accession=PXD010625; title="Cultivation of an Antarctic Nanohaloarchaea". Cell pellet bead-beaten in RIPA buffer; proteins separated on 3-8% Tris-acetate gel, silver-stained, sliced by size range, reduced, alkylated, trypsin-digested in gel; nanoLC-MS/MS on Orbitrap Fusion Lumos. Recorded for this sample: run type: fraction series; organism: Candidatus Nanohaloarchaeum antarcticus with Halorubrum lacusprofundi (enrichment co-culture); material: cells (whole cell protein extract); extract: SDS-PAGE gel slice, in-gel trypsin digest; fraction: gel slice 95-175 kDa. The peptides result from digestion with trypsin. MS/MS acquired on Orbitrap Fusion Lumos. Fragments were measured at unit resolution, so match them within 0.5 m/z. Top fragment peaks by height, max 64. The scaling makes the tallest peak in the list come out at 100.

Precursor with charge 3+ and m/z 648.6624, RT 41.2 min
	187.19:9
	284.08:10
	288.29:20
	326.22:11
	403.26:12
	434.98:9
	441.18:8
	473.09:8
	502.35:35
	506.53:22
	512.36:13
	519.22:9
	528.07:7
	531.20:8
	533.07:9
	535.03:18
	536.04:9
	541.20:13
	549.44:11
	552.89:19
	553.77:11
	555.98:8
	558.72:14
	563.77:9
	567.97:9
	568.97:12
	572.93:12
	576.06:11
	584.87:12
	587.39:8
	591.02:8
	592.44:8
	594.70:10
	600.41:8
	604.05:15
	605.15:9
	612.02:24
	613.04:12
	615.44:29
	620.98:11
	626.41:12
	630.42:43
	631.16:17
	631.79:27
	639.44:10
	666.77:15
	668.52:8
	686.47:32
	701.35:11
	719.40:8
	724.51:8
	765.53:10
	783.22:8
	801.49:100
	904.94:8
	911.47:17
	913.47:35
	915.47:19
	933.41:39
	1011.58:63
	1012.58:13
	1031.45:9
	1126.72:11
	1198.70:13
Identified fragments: [(288.29, "y2+ +LR"), (403.26, "y3+ +D"), (502.35, "y4+ +V"), (615.44, "y5+ +L"), (686.47, "y6+ +A"), (801.49, "y7+ +D"), (1011.58, "y9+ +PI"), (506.53, "y9++"), (1126.72, "y10+ +D"), (765.53, "y14++"), (933.41, "b9+"), (668.52, "y6-H2O+"), (915.47, "b9-H2O+"), (187.19, "a2+"), (1012.58, "y9+ iso1")]
Putative IDs: {"TLAENTGMDPIDALVDLR": "99%"}
Calculated mass: 1942.9670 Da; Mass error: -0.8 ppm; Matched intensity: 41%; Bonds covered: 9 of 17; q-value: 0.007; Order not shown by the fragments: T1-E4, N5-M8, P10-I11, L17-R18